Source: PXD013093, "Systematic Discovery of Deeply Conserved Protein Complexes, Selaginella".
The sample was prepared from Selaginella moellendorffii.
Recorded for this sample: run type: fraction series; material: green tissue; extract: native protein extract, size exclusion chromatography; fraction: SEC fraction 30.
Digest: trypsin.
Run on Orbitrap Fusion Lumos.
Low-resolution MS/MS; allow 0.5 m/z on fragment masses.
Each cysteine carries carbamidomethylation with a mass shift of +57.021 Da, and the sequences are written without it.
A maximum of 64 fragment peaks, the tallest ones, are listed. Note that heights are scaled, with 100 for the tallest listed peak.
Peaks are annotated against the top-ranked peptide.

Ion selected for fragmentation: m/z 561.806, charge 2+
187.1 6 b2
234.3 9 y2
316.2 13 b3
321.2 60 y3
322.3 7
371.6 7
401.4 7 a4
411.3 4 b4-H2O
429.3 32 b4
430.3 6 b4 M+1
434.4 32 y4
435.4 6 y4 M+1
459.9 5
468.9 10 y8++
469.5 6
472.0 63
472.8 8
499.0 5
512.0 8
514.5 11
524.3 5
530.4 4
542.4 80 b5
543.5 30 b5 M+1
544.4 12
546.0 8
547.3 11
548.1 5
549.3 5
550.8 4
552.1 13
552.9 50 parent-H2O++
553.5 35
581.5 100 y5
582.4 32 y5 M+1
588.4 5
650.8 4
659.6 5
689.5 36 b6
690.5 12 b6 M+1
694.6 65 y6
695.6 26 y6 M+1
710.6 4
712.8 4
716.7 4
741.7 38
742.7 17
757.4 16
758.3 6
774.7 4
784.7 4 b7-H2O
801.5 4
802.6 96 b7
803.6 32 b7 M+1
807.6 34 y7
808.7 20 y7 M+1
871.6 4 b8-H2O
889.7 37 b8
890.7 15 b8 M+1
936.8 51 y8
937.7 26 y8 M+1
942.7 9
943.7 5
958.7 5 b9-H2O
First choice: GEELLFLSSK (0.99)
Formula: C51H83N11O17
Intensity explained: 73%
Bond coverage: 7 of 9
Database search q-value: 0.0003
Neutral mass: 1121.597 Da